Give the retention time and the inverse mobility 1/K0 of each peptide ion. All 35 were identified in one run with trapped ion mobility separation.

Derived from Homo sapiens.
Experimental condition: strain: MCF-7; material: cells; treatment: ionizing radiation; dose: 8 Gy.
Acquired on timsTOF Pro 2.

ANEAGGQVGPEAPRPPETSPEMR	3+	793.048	20.8	0.944
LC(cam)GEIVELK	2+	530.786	29.5	0.893
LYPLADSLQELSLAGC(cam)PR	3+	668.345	74.8	0.939
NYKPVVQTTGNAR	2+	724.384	6.3	1.025
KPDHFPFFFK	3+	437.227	40.6	0.801
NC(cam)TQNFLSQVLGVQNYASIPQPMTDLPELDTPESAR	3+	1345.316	85.2	1.198
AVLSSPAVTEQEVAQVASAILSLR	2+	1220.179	88.6	1.328
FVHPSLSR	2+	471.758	9.9	0.852
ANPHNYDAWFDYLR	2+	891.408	55.2	1.111
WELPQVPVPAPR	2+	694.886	61.7	0.953
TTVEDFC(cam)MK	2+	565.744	22.7	0.883
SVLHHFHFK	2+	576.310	7.3	0.925
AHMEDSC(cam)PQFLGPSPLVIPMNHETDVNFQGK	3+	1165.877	60.9	1.101
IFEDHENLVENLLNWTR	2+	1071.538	79.6	1.230
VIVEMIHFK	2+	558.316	39.2	0.924
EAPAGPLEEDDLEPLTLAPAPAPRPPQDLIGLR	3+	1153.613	77.6	1.116
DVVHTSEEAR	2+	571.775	4.2	0.907
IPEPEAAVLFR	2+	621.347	51.0	0.924
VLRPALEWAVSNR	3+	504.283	36.5	0.775
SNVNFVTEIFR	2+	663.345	63.0	0.963
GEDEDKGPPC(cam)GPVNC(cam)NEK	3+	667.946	6.8	0.829
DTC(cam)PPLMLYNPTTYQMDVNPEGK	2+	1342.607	71.0	1.350
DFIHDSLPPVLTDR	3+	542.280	60.2	0.794
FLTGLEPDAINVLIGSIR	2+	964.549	86.0	1.164
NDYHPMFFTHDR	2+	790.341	19.9	1.039
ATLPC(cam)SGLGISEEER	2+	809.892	32.8	1.045
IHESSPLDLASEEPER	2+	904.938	29.3	1.099
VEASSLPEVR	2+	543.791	18.3	0.857
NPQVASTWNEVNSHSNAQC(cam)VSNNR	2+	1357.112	21.2	1.348
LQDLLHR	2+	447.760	10.0	0.798
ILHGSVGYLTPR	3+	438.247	21.1	0.789
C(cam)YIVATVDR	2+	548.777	21.2	0.889
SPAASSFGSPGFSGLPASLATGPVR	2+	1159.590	64.4	1.264
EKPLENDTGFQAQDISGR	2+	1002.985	23.7	1.164
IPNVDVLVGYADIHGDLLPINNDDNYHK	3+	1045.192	75.5	1.196